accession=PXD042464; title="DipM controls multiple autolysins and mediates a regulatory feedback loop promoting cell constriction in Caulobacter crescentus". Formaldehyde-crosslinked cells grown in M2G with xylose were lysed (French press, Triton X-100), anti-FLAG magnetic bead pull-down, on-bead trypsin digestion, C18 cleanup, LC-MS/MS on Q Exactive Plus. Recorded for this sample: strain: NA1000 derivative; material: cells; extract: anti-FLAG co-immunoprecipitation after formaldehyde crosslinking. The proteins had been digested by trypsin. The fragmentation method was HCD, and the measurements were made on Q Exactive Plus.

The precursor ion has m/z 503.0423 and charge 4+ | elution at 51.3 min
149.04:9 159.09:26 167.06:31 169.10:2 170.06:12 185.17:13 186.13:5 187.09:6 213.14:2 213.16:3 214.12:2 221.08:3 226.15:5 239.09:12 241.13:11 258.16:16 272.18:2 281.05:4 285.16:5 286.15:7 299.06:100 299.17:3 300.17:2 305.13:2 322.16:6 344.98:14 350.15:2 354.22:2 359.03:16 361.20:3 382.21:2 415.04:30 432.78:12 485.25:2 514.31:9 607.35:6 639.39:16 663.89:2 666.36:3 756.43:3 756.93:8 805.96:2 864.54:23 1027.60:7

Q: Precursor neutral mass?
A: Applying (m/z − 1.00728) × 4 yields 2008.140 Da.

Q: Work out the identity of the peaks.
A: y6+ at 639.39, y8+ at 864.54, y8++ at 432.78, y9+ at 1027.60, y9++ at 514.31, y10++ at 607.35, y11++ at 663.89, y13++ at 756.43, y14++ at 805.96, b2+ at 286.15, b6-NH3+ at 666.36, a2+ at 258.16, int. VNA at 285.16, int. NAL at 299.17, int. NALW at 485.25, W immonium at 159.09

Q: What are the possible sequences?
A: WVIVNALWYPKPRPAAK
Confidence in the match: 0.99

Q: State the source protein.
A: Lumazine-binding domain protein (CCNA_00889, A0A0H3C5U5), residues 131 to 147.

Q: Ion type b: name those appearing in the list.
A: b2.

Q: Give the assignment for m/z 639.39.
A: m/z 639.39 is identified as y6+, representing the last 6 residues (PRPAAK), charge 1+.

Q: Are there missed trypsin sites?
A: Zero missed sites.